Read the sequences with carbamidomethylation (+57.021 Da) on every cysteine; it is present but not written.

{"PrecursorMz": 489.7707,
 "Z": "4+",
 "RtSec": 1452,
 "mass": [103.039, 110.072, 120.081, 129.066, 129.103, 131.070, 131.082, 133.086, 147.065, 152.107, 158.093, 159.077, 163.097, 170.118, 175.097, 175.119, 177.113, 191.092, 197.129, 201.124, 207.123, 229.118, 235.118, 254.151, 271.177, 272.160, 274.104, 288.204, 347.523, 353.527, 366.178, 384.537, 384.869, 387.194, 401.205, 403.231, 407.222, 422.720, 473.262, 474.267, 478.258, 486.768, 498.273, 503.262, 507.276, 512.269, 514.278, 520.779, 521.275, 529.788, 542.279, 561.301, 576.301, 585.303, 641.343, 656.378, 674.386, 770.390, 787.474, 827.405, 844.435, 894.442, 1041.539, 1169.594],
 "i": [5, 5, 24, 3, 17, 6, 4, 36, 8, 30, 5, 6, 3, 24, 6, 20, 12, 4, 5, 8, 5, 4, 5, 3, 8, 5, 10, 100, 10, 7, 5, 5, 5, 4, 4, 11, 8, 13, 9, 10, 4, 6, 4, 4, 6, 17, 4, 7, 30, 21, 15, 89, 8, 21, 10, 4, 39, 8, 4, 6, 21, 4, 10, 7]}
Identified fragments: 175.119: y_1 +R, 288.204: y_2 +L, 403.231: y_3 +D, 474.267: y_4 +A, 561.301: y_5 +S, 674.386: y_6 +L, 787.474: y_7 +I, 542.279: b_4, 641.343: b_5 +V, 770.390: b_6 +E, 827.405: b_7 +G, 1041.539: b_8 +K(hib), 521.275: b_8^2+, 1169.594: b_9 +Q, 585.303: b_9^2+, 158.093: y_1-NH3, 271.177: y_2-NH3, 656.378: y_6-H2O, 512.269: b_8-H2O^2+, 576.301: b_9-H2O^2+, 514.278: a_4, 131.082: int. SA-CO, 159.077: int. SA, 201.124: int. LS, 229.118: int. VE, 272.160: int. GK(hib), 274.104: int. SAD, 366.178: int. EHV, 401.205: int. EGK(hib), 110.072: imm H, 120.081: imm F
Assignment: FKEHVEGK(hib)QILSADLR [probable]
Mods: hydroxyisobutyrylation on K8
Theoretical neutral mass: 1955.0476 Da
Mass error: +3.1 ppm
Backbone bonds with an ion: 12 of 15
Source protein: Puromycin-sensitive aminopeptidase (Npepps, Q11011)
Residues: 730-745
Neutral mass: 1955.054 Da
Residues whose order the peaks leave open: F1-H4

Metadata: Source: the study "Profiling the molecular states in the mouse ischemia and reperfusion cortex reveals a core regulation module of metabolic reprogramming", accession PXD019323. The sample was prepared from Mus musculus. Digested with trypsin. MS2 spectra: HCD, acquired on Q Exactive Plus.